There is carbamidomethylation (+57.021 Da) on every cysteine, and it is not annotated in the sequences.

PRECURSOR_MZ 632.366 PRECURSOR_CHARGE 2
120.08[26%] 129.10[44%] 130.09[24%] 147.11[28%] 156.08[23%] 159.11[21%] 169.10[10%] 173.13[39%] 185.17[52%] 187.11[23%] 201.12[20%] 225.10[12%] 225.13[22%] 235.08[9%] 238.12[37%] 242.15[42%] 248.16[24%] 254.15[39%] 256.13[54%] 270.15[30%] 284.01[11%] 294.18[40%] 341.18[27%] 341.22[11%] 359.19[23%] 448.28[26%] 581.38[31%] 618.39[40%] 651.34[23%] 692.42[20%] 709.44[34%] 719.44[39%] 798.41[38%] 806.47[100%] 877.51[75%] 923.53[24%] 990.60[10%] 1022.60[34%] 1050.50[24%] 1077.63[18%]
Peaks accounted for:
y1: 147.11
y2: 248.16
y4: 448.28
y6: 618.39
y7: 719.44
y8: 806.47
y9: 877.51
y10: 990.60
y11: 1077.63
b2: 187.11
y1-H2O: 129.10
y1-NH3: 130.09
b2-H2O: 169.10
b3-H2O: 256.13
a2: 159.11
internal SL-CO: 173.13
internal SL: 201.12
internal SSLA: 359.19
Peptide matches:
1) VSSLASTGLSLTK (firm)
Chemical formula: C54H98N14O20; Explained intensity: 50%; From protein: Phosphatidylinositol-binding clathrin assembly protein (PICALM, Q13492); Position in protein: 306-318; Measured neutral mass: 1262.717 Da; Stretches of unproven order: V1-S2, G8-L9, S10-L11

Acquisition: Sample species: Homo sapiens. Fragment ions were generated by HCD.